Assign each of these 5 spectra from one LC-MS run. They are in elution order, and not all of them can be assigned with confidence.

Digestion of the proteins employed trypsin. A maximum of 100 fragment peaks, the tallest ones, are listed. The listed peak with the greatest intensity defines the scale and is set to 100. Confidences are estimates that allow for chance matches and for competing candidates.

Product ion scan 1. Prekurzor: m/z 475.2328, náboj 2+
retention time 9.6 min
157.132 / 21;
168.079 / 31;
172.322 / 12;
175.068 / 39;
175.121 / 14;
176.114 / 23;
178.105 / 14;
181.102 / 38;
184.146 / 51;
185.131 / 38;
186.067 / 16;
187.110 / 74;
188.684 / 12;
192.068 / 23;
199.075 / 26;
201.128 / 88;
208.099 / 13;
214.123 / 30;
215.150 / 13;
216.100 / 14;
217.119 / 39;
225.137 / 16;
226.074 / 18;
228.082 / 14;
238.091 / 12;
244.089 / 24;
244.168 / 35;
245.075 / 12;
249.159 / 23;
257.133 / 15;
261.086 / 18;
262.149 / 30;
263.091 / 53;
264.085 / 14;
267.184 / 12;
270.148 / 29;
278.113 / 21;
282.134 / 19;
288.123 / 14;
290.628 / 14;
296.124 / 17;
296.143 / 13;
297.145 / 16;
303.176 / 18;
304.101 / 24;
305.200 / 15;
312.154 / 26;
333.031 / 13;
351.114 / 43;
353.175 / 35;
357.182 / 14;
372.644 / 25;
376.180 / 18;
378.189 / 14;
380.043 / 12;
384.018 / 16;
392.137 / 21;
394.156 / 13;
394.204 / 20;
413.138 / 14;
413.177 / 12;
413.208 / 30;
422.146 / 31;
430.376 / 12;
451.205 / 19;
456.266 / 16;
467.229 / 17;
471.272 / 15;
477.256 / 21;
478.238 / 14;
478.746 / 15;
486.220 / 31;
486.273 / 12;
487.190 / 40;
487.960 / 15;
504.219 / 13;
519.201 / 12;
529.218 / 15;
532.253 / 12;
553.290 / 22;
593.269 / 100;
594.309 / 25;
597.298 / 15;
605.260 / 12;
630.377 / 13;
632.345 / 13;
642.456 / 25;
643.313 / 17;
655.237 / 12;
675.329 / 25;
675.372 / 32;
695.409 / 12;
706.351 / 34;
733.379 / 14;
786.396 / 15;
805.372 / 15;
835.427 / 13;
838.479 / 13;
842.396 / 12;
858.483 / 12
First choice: NELRDM[Oxidation]R (0.75)
Peak annotations: y1 at 175.121; a2 at 216.100; b2-H2O at 226.074; b2 at 244.089; b4^2 at 257.133; y4^2 at 297.145; b3 at 357.182; y4 at 593.269; y5 at 706.351; y6 at 835.427

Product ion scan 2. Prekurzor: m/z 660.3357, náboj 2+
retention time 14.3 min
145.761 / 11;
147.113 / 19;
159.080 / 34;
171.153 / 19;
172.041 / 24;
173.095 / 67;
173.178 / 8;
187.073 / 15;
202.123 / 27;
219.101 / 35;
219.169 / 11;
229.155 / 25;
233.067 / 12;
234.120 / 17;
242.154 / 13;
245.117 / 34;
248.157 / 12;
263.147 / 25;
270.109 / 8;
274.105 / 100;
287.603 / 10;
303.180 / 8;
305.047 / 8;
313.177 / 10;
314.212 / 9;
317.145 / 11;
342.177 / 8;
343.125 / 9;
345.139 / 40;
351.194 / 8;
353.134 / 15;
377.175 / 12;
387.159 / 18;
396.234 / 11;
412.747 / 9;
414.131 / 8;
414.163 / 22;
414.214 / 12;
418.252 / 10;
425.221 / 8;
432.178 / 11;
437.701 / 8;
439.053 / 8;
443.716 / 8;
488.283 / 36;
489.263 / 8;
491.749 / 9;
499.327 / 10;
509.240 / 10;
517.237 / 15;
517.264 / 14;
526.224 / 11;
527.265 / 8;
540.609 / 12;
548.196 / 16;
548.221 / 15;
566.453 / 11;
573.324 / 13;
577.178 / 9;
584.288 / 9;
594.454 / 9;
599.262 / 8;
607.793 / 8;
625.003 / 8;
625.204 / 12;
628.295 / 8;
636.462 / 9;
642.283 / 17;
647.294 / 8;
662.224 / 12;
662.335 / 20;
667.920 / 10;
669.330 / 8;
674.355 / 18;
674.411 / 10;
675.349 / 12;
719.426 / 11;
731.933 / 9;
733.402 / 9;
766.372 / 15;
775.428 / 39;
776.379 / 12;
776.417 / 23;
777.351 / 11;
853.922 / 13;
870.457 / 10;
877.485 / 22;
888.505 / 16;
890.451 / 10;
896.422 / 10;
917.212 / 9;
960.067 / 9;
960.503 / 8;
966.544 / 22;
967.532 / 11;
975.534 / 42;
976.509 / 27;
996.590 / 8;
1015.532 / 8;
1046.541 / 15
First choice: SADASLTWNNLK (0.99)
Peak annotations: y1 at 147.113; b2 at 159.080; b3 at 274.105; a4 at 317.145; int(NNL) at 342.177; b4 at 345.139; b5-H2O at 414.163; b5 at 432.178; y4 at 488.283; b6-H2O at 527.265; y11-H2O^2 at 607.793; b7-H2O at 628.295; y5 at 674.355; y5 iso1 at 675.349; y6 at 775.428; y7-H2O at 870.457; y7 at 888.505; y8 at 975.534; y9 at 1046.541

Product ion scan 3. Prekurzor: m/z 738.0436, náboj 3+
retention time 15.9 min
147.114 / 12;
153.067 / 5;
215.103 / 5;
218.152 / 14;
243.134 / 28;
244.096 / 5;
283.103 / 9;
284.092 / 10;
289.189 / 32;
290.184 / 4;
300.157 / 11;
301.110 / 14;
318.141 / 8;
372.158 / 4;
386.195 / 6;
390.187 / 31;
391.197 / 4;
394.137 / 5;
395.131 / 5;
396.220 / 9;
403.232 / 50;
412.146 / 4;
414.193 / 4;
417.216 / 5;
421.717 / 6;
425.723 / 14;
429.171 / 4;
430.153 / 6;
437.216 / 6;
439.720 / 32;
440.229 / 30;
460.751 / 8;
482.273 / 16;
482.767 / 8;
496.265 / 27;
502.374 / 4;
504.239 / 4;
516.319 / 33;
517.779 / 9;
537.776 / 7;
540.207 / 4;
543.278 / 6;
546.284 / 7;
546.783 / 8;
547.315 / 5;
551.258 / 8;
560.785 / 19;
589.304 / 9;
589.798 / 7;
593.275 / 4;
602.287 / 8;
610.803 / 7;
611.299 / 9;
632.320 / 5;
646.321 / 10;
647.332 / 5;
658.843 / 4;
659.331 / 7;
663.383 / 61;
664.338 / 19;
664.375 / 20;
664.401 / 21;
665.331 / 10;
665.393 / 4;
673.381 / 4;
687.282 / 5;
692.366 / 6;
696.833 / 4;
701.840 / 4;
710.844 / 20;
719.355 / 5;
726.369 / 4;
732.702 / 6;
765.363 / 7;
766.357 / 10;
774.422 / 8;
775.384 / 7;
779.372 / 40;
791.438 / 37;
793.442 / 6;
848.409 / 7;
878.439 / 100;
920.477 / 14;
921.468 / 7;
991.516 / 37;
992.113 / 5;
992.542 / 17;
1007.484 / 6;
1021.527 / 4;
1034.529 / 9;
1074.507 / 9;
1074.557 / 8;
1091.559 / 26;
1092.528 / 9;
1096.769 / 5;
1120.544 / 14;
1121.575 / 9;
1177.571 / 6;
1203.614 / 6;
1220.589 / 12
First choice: LGEHNIDVLEGNEQFINAAK as its M+1 isotope (0.90)
Peak annotations: y1 at 147.114; int(DV) at 215.103; y2 at 218.152; int(LE) at 243.134; int(NE) at 244.096; int(EGN-H2O) at 283.103; y3 at 289.189; b3 at 300.157; int(EGN) at 301.110; int(NEQ) at 372.158; y4-NH3 at 386.195; b7^2 at 390.187; y7^2 at 396.220; y4 at 403.232; int(GNEQ) at 429.171; int(EGNE) at 430.153; b4 at 437.216; b8^2 at 439.720; b8^2 iso1 at 440.229; y8^2 at 460.751; b9^2 at 496.265; y5 at 516.319; y9^2 at 517.779; y10-NH3^2 at 537.776; y10^2 at 546.284; y10^2 iso1 at 546.783; b5 at 551.258; b10^2 at 560.785; b11^2 at 589.304; b11^2 iso1 at 589.798; y11-NH3^2 at 602.287; y11^2 at 610.803; y11^2 iso1 at 611.299; b12^2 at 646.321; b6-NH3 at 647.332; y12-NH3^2 at 658.843; y6 at 663.383; b6 at 664.338; y6 iso1 at 664.375; b6 iso1 at 665.331; b13-H2O^2 at 701.840; b13^2 at 710.844; y14-H2O^2 at 765.363; b14-NH3^2 at 766.357; y7-NH3 at 774.422; b7 at 779.372; y7 at 791.438; b15^2 at 848.409; b8 at 878.439; y8 at 920.477; y8 iso1 at 921.468; b9 at 991.516; y9 at 1034.529; y10-NH3 at 1074.507; y10 at 1091.559; b10 at 1120.544; b11 at 1177.571; y11 at 1220.589

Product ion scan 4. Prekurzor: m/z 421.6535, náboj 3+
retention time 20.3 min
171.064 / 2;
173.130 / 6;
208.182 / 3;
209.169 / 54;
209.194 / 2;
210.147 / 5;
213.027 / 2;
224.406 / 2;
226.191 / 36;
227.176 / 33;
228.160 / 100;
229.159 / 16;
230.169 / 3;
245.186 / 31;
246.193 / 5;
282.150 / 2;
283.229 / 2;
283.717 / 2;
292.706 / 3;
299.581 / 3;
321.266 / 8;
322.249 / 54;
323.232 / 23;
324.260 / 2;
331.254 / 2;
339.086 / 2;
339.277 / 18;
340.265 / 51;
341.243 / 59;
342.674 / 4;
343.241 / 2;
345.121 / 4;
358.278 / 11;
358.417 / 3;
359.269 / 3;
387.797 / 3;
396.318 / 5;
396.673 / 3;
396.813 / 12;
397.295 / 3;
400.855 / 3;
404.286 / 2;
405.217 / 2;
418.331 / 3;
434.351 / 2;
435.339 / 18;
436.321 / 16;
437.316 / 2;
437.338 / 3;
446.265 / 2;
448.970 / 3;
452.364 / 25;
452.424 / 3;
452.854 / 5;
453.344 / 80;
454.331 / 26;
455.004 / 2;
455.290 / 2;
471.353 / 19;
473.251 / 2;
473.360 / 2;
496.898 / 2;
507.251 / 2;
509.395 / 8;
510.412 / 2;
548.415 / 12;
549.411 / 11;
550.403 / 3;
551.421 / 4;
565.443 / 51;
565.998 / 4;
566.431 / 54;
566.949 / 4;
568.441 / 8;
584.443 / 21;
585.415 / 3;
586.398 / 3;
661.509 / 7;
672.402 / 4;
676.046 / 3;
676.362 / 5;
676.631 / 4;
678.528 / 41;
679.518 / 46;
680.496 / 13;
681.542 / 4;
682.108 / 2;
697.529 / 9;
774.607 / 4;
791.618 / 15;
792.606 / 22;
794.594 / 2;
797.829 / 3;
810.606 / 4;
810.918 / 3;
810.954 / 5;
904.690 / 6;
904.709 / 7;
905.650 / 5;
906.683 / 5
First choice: no peptide assigned

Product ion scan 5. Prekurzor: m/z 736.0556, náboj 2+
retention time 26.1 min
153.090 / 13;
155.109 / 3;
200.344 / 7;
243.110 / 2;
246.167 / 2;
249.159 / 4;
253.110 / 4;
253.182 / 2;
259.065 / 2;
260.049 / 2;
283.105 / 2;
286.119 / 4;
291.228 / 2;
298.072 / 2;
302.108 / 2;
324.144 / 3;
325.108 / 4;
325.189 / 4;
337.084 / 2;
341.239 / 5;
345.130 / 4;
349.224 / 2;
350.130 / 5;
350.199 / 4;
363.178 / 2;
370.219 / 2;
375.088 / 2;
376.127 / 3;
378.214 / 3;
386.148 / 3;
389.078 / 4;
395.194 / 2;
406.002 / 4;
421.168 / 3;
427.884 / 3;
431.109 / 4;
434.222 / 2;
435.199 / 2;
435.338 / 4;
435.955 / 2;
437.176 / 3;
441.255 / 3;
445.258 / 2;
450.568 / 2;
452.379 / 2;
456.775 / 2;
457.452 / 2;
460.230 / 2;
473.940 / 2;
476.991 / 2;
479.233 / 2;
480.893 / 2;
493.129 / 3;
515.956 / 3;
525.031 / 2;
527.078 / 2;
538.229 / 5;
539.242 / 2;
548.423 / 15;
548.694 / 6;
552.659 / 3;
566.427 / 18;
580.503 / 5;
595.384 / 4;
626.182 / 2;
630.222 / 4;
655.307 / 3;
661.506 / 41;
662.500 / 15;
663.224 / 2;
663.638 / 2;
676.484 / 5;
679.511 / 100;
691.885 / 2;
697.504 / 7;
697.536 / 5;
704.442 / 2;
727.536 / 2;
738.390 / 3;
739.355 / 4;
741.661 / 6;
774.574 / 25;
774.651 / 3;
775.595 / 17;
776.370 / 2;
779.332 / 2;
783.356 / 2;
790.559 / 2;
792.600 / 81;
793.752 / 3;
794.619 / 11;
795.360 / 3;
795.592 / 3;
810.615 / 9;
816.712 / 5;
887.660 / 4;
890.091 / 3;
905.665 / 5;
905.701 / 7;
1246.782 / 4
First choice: not identified